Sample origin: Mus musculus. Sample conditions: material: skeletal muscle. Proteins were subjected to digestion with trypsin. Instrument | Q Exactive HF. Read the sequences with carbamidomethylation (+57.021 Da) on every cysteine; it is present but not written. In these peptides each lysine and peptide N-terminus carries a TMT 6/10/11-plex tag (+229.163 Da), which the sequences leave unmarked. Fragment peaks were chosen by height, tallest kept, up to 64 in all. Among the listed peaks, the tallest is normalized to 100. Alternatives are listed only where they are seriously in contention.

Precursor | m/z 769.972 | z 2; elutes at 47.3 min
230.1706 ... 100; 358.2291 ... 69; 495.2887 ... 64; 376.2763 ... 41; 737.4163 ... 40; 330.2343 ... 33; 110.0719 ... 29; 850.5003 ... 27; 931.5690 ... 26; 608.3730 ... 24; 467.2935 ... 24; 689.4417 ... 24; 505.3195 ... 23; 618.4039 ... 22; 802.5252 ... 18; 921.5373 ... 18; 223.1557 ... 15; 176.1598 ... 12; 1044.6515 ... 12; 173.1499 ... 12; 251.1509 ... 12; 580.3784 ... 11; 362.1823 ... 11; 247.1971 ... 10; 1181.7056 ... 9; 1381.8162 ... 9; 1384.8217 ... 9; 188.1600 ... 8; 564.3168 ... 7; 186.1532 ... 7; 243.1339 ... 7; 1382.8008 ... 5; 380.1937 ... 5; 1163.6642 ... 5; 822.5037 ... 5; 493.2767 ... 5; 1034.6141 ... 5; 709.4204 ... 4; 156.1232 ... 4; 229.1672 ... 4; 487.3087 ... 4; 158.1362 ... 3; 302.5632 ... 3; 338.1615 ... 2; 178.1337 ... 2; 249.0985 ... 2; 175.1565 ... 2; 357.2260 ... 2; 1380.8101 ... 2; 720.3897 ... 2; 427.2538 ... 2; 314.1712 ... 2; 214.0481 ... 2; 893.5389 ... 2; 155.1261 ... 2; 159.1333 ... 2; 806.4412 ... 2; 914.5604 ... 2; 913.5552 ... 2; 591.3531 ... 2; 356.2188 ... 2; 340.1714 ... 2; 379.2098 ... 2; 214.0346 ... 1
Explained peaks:
376.2763 → y1 +K
505.3195 → y2 +E
618.4039 → y3 +L
689.4417 → y4 +A
802.5252 → y5 +L
931.5690 → y6 +E
1044.6515 → y7 +I
1181.7056 → y8 +H
358.2291 → b1 +Q
495.2887 → b2 +H
608.3730 → b3 +I
737.4163 → b4 +E
850.5003 → b5 +L
921.5373 → b6 +A
1034.6141 → b7 +L
1163.6642 → b8 +E
487.3087 → y2-H2O
913.5552 → y6-H2O
720.3897 → b4-NH3
330.2343 → a1
467.2935 → a2
580.3784 → a3
709.4204 → a4
822.5037 → a5
893.5389 → a6
223.1557 → int(HI-CO)
243.1339 → int(IE)
251.1509 → int(HI)
314.1712 → int(ELA)
356.2188 → int(IEL)
362.1823 → int(HIE-H2O)
380.1937 → int(HIE)
427.2538 → int(IELA)
493.2767 → int(HIEL)
110.0719 → immonium H
230.1706 → intact tag
914.5604 → y6-H2O isotope
Suggested sequence: QHIELALEK, probability 0.99
PTMs: only the fixed ones; Calculated mass: 1537.9234 Da; Share of listed intensity explained: 86%; Cleavages seen: 8 of 8; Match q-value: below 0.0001; Source protein: MICOS complex subunit Mic60 (Immt, Q8CAQ8); Protein positions: 427-435; Observed mass: 1537.929 Da